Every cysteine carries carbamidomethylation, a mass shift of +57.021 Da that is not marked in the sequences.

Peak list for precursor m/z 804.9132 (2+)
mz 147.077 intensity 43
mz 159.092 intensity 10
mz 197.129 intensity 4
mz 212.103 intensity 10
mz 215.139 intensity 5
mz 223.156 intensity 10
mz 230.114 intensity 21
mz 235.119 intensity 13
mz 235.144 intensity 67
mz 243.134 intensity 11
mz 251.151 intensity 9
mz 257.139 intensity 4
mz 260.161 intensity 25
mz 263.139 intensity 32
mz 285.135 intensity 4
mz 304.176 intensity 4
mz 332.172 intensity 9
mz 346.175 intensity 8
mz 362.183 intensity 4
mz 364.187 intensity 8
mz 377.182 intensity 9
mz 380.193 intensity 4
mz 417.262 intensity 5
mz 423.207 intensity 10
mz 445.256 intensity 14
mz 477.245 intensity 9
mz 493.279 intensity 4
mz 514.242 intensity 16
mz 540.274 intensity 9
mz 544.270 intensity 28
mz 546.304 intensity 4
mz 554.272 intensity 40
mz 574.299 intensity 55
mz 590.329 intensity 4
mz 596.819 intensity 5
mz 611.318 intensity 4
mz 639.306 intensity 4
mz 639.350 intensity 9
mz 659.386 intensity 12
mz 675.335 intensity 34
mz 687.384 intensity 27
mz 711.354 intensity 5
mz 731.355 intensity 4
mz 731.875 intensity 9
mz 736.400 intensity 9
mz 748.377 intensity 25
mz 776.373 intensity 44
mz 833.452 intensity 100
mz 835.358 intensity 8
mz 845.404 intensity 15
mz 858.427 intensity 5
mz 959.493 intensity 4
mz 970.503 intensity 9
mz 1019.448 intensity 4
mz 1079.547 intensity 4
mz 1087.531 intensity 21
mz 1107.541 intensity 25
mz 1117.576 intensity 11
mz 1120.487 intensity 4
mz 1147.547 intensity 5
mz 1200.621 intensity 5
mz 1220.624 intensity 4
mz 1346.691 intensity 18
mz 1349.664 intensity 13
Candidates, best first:
- YVTQFHPPHIEIQ 99%
Modified residues: none; Molecular formula: C76H109N19O20; Calculated monoisotopic mass: 1607.8096 Da; Mass error: +1.4 ppm; Protein: Beta-2-microglobulin (B2m, P01887); Protein positions: 46-58; Measured neutral mass: 1607.812 Da
Fragment matches: 147.077 -> y1, 212.103 -> int(TQ-H2O), 223.156 -> int(HI-CO), 230.114 -> int(TQ), 235.119 -> int(HP), 235.144 -> a2, 243.134 -> y2-NH3, 251.151 -> int(HI), 257.139 -> int(FH-CO), 260.161 -> y2, 263.139 -> b2, 285.135 -> int(FH), 332.172 -> int(HPP), 346.175 -> b3-H2O, 362.183 -> int(HIE-H2O), 364.187 -> b3, 377.182 -> int(TQF), 380.193 -> int(HIE), 445.256 -> int(PPHI), 477.245 -> y8-NH3++, 493.279 -> int(HIEI), 514.242 -> int(TQFH), 554.272 -> b9++, 574.299 -> int(PPHIE), 590.329 -> int(PHIEI), 639.350 -> y5, 675.335 -> b11++, 687.384 -> int(PPHIEI), 731.875 -> b12++, 736.400 -> y6, 748.377 -> a6, 776.373 -> b6, 833.452 -> y7, 970.503 -> y8, 1079.547 -> a9, 1107.541 -> b9, 1117.576 -> y9, 1220.624 -> b10, 1346.691 -> y11, 1349.664 -> b11

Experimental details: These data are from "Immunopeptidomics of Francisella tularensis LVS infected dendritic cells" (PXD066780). Proteolytic digestion was not part of the sample preparation. The data come from Q Exactive.